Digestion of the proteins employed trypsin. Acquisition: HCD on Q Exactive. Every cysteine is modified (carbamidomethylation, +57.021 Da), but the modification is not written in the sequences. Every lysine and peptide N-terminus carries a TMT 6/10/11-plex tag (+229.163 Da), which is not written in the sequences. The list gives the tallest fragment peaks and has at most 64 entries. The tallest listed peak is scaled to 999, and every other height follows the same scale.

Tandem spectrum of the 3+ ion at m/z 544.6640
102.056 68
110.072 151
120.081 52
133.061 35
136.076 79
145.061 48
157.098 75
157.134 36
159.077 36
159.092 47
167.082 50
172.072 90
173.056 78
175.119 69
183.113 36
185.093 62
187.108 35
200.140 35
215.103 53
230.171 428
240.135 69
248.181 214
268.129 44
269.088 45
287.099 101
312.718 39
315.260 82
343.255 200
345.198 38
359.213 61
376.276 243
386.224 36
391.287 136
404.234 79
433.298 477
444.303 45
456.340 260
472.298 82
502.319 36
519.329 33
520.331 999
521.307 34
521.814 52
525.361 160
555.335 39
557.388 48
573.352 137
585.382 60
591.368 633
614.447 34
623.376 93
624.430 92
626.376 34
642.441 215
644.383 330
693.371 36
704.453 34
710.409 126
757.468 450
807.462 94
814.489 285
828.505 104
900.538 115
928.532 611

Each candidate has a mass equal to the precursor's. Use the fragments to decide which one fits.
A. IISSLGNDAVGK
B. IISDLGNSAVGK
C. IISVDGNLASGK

IISVDGNLASGK, choice C. Matched ions (b and y): 4 for A, 5 for B and 11 for C.

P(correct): 99%
Matched peaks: 520.331 -> y3, 591.368 -> y4, 928.532 -> b7, 433.298 -> y2, 757.468 -> b5, 230.171 -> tag ion, 814.489 -> b6, 456.340 -> b2, 376.276 -> y1, 642.441 -> b4, 343.255 -> b1, 525.361 -> b3-H2O, 573.352 -> y4-H2O, 900.538 -> a7, 287.099 -> int DGN, 624.430 -> b4-H2O, 172.072 -> int GN, 315.260 -> a1, 173.056 -> int DG, 215.103 -> int VD, 145.061 -> int SG, 502.319 -> y3-H2O, 159.077 -> int AS, 187.108 -> int SV, 614.447 -> a4, 704.453 -> y5